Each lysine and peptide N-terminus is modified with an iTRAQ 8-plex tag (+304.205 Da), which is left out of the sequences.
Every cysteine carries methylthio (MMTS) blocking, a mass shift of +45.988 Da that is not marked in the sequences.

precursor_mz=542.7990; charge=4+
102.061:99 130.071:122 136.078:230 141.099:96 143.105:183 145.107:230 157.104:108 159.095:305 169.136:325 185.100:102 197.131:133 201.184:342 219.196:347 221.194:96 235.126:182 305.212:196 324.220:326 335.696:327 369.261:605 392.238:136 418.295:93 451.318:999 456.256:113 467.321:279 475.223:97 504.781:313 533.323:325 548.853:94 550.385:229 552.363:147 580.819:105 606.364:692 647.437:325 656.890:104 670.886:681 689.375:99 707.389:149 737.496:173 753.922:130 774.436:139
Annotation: 451.32: y1 | 335.70: b3^2+ | 533.32: b2 | 504.78: y6^2+ | 136.08: immonium Y | 305.21: cleaved tag | 774.44: y4 | 392.24: b4^2+ | 456.26: y5^2+ | 580.82: b7^2+ | 475.22: int. YVDP | 418.30: b1
Candidates:
1. IDHIYVDPHN[Deamidated]AHK - 0.95
PTMs: deamidation on N10
Theoretical neutral mass: 2167.1636 Da
Error: +1.5 ppm
Explained intensity: 31%
Bonds covered: 8 of 12
Order not fixed by the main ion series: Y5-D7, N10-H12

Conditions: Species listed for the study: Lupinus albus and Lupinus mutabilis. Recorded for this sample: material: embryonic axes; time: 96 h in vitro culture; medium: Heller medium. Proteins were cut into peptides with trypsin. Acquired on Q Exactive.